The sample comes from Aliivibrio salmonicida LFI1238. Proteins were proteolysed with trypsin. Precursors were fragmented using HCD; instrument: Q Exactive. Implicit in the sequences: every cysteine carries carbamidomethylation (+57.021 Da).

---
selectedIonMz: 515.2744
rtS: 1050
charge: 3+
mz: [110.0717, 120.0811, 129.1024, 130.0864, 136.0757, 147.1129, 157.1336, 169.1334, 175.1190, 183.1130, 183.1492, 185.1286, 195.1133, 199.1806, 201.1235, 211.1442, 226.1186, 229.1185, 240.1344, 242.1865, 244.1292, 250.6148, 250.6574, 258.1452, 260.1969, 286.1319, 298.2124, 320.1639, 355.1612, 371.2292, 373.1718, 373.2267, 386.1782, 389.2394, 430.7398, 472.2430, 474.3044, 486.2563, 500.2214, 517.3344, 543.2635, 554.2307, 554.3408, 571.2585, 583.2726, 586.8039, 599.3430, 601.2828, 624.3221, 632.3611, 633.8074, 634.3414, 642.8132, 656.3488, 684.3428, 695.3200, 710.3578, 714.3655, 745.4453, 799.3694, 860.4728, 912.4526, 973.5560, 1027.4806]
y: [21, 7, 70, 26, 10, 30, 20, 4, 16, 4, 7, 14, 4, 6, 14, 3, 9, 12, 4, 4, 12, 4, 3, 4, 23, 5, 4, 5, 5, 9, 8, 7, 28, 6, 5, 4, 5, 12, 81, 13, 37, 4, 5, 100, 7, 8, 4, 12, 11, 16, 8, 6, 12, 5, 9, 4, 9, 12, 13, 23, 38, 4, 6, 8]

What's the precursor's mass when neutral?
Taking the proton mass 1.00728 off the m/z and then multiplying by 3 gives 1542.801 Da.

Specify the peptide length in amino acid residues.
14 residues in total.

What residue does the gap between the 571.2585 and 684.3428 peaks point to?
Peak-to-peak difference 113.0843; matches leucine or isoleucine (L/I), residue mass 113.0841.

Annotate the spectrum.
129.10 [y1-H2O] | 130.09 [y1-NH3] | 147.11 [y1] | 157.13 [internal AL-CO] | 185.13 [internal AL] | 201.12 [internal LD-CO] | 229.12 [internal LD] | 240.13 [internal KE-H2O] | 242.19 [y2-H2O] | 244.13 [internal DK] | 250.61 [b5++] | 250.66 [y4-NH3++] | 258.15 [internal KE] | 260.20 [y2] | 286.13 [b6++] | 355.16 [internal DKE-H2O] | 371.23 [y3-H2O] | 373.17 [internal DKE] | 373.23 [y6++] | 386.18 [b4] | 389.24 [y3] | 430.74 [y7++] | 472.24 [internal DLDK] | 486.26 [internal LDKE] | 500.22 [b5] | 517.33 [y4] | 543.26 [a6] | 554.23 [b6-NH3] | 571.26 [b6] | 632.36 [y5] | 633.81 [b12-H2O++] | 642.81 [b12++] | 656.35 [a7] | 684.34 [b7] | 745.45 [y6] | 799.37 [b8] | 860.47 [y7] | 912.45 [b9] | 973.56 [y8] | 1027.48 [b10]

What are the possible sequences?
1) RGGDNALDLDKEIK | 0.99

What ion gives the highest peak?
The ion at m/z 571.2585 is b6, corresponding to the first 6 residues (RGGDNA), charge 1+.